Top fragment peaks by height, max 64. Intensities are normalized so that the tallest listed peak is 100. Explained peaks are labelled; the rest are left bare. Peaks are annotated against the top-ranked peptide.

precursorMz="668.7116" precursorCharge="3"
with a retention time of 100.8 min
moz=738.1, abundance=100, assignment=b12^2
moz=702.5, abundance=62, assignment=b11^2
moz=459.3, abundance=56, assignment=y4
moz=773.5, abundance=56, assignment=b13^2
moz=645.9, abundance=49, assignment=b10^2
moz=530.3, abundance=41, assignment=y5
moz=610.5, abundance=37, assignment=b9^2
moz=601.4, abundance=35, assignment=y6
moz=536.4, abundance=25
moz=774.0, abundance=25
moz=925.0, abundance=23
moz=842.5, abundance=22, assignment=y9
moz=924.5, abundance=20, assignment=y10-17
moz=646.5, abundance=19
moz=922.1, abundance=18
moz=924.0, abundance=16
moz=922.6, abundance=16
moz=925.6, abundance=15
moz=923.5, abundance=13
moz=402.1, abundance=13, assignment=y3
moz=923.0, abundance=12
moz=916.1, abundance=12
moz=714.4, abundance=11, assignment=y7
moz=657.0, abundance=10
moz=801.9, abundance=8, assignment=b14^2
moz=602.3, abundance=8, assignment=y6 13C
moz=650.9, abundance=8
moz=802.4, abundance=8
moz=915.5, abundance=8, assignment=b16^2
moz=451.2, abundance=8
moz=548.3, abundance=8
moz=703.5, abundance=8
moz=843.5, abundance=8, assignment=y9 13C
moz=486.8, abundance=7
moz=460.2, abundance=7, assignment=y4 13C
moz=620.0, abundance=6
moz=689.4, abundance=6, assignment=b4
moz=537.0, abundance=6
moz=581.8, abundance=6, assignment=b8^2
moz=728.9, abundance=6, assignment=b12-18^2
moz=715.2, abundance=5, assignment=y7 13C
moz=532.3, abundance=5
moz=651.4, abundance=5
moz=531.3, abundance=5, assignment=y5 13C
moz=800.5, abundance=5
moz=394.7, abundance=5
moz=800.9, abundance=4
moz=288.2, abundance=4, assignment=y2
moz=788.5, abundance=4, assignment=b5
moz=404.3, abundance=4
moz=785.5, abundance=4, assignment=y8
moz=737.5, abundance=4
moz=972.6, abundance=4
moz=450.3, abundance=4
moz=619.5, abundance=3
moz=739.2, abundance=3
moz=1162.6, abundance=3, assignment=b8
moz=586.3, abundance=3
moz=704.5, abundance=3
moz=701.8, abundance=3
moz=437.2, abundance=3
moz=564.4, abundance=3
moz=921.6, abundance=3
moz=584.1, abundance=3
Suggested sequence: (+304.21)-ITAVVDC(+57.02)VGALAAGNLR
Estimated confidence: 99%
Modified residues: a TMTpro tag on the N-terminus and carbamidomethylation on C7; Elemental formula: C80[13C]7H151N23[15N]2O26S; Matched intensity: 64%; Backbone bonds with an ion: 11 of 16; Protein: Uncharacterized protein (KY5_6404c, A0A291QIL1); Observed mass: 2003.113 Da; Order not shown by the fragments: I1-V4, D6-V8

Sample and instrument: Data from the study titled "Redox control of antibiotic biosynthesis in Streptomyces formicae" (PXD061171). Species: Streptomyces formicae. The protease here was trypsin. The spectra come from Orbitrap Eclipse, and fragmentation was by CID. Fragment masses are of low resolution, good to about 0.5 m/z.